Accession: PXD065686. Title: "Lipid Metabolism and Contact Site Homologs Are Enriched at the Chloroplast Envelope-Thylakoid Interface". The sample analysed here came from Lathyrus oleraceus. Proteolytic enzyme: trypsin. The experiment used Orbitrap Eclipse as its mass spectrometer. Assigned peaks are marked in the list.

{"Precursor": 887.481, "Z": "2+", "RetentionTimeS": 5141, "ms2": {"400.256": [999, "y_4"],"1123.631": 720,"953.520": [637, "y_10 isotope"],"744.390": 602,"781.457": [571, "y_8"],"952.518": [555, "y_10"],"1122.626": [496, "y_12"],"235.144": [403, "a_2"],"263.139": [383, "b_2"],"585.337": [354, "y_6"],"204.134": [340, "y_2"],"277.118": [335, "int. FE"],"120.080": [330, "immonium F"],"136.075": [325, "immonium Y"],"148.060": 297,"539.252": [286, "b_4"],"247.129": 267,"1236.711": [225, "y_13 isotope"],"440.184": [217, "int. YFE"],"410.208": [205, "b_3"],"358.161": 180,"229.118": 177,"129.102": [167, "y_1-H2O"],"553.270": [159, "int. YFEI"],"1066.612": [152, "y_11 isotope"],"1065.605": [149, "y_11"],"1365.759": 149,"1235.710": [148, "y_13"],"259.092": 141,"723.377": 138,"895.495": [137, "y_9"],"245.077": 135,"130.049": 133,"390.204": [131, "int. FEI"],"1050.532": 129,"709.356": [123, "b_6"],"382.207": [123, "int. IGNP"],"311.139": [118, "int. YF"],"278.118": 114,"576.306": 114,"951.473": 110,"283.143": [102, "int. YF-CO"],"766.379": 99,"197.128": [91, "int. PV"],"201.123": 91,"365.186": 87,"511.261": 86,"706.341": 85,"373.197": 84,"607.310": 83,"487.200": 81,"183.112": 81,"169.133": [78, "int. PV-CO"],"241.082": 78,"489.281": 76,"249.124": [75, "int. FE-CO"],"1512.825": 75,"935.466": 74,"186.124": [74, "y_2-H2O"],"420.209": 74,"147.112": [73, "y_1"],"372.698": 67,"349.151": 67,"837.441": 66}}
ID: VYFEIGIGNPVGQPVGK
Estimated confidence: high
Modified residues: none
Formula: C83H128N20O23
Intensity explained: 64%
Bond coverage: 12 of 16
Order taken from the database: V1-Y2, P10-V11, G12-Q13, P14-V15